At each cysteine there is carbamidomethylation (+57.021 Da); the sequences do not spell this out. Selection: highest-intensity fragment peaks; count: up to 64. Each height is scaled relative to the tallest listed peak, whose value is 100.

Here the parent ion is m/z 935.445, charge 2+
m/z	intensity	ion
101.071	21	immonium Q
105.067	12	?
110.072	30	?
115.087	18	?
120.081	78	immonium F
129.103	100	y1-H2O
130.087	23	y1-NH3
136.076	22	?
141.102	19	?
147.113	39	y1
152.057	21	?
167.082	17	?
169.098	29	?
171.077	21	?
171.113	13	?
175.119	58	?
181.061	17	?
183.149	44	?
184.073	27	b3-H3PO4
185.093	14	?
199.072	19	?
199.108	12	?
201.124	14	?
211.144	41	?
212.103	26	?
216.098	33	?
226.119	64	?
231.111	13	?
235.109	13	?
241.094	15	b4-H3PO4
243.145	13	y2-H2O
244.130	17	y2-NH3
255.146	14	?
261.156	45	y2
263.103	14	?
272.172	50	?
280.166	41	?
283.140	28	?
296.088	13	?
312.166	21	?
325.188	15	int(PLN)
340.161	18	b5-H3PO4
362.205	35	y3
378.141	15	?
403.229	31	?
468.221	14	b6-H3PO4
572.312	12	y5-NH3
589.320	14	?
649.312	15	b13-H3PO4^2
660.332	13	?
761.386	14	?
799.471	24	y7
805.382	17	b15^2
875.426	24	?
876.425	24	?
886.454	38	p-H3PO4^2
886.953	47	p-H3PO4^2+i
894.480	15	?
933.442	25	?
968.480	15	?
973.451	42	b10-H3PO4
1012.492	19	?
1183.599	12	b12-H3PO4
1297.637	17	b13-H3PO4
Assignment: S[Phospho]GGGVQFSRDPLNLTNK [likely]; or SGGGVQFS[Phospho]RDPLNLTNK [long shot]
Neutral mass: 1868.875 Da

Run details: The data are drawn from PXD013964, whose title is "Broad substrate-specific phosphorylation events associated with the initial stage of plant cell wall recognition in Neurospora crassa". Sampled organism(s): Neurospora crassa. MS instrument: Q Exactive.